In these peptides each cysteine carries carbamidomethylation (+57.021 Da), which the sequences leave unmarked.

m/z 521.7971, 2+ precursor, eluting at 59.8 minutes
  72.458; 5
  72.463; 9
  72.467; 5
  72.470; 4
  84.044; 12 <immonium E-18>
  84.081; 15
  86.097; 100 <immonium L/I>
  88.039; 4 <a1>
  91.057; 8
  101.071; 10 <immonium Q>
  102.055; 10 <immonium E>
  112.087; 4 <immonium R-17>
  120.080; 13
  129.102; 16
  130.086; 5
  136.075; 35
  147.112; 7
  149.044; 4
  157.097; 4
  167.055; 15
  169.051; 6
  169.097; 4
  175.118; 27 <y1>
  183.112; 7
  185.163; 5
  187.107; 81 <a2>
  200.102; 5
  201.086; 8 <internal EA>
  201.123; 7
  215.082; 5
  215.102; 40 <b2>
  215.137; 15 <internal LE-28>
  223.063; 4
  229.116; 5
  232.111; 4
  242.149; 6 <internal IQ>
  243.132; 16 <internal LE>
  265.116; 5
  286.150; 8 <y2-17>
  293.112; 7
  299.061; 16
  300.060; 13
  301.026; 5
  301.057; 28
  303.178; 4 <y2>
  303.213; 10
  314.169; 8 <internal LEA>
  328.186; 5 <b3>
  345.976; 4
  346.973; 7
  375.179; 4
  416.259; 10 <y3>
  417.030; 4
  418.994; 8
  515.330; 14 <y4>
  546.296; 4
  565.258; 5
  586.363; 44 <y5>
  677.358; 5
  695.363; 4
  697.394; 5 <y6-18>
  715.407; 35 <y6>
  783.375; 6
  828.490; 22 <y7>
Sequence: DVLEAVIQR (prob. 99%)
PTMs: none
Chemical formula: C45H79N13O15
Precursor mass error: -2.1 ppm
Source protein: HD-GYP domain-containing protein (NITMOv2_1853, A0A0K2GBE7)
Protein positions: 541-549
Species: Nitrospira moscoviensis
Precursor neutral mass: 1041.580 Da
Order not shown by the fragments: D1-V2

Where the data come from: The biological material was derived from Nitrospira moscoviensis. Conditions of this sample: run type: fraction series; strain: M-1; genome: NZ_CP011801.1; material: cells; medium: NOB mineral salts medium with nitrite; setting: membrane bioreactor, steady state; extract: soluble protein fraction, high pH reversed-phase fractionated; fraction: high pH fraction 3. Enzyme used for proteolysis: trypsin. These spectra were measured on Q Exactive.